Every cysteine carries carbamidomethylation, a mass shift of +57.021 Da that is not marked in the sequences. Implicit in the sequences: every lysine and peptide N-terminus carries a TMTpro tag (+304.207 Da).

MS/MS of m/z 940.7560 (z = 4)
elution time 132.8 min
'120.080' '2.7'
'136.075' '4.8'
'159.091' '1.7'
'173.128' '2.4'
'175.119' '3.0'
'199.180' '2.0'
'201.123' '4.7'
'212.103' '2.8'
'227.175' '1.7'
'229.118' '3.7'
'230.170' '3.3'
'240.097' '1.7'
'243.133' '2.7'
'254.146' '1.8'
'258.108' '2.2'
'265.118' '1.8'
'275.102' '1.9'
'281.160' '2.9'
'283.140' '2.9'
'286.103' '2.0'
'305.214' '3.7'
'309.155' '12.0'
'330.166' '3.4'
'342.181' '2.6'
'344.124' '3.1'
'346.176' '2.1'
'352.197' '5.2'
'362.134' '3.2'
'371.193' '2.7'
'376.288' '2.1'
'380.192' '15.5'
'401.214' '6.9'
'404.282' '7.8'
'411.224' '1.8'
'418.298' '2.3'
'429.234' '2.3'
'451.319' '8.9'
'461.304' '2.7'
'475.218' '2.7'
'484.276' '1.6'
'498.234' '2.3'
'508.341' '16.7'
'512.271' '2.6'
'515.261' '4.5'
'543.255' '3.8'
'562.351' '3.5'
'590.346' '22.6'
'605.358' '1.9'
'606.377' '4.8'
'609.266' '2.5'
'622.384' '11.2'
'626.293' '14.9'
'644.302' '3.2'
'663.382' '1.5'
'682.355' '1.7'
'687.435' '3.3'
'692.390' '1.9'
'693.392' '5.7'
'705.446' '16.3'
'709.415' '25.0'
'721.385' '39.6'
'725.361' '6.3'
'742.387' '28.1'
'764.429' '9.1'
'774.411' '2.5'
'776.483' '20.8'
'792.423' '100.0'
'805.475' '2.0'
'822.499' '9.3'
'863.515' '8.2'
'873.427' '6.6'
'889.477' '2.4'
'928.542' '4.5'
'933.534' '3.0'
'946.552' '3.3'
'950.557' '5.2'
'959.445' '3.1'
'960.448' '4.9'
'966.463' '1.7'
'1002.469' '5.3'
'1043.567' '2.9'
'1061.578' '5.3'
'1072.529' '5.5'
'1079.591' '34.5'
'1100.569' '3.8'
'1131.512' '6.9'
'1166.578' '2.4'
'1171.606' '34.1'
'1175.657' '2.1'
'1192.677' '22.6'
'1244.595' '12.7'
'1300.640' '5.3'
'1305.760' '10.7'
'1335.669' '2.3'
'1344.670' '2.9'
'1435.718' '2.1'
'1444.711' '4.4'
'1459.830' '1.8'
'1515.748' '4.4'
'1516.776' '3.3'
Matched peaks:
451.319  y1
508.341  y2
622.384  y3
709.415  y4
822.499  y5
950.557  y6
1079.591  y7
1192.677  y8
1305.760  y9
404.282  b1
461.304  b2
590.346  b3
721.385  b4
792.423  b5
889.477  b6
1100.569  b8
1171.606  b9
1435.718  b11
605.358  y3-NH3
692.390  y4-NH3
805.475  y5-NH3
933.534  y6-NH3
1175.657  y8-NH3
774.411  b5-H2O
1516.776  b12-H2O
376.288  a1
562.351  a3
693.392  a4
764.429  a5
173.128  internal TV-CO
199.180  internal II-CO
201.123  internal TV
212.103  internal PN
227.175  internal II
229.118  internal DL
240.097  internal EQ-H2O
243.133  internal IE
258.108  internal EQ
265.118  internal YT
283.140  internal PNA
309.155  internal PPN
330.166  internal TDL
371.193  internal IEQ
380.192  internal APPN
429.234  internal VTDL
484.276  internal IIEQ
543.255  internal PPNAY
644.302  internal PPNAYT
136.075  imm. Y
305.214  intact tag
Proposed peptide: VGEMAPPNAYTVTDLVEYSIIIEQLSNGK 99%
Modifications: only the fixed ones
Molecular formula: C156[13C]14H273N35[15N]4O53S
Precursor error: +0.3 ppm
Bonds covered: 18 of 28
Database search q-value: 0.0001
Source protein: Dolichyl-diphosphooligosaccharide--protein glycosyltransferase 48 kDa subunit (Ddost, O54734)
Organism: Mus musculus

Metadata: This one is from Mus musculus. Sample conditions: material: chondrocytes; extract: total protein (unenriched); fraction: 08. The proteins underwent trypsin digestion. Instrument used: Orbitrap Fusion Lumos.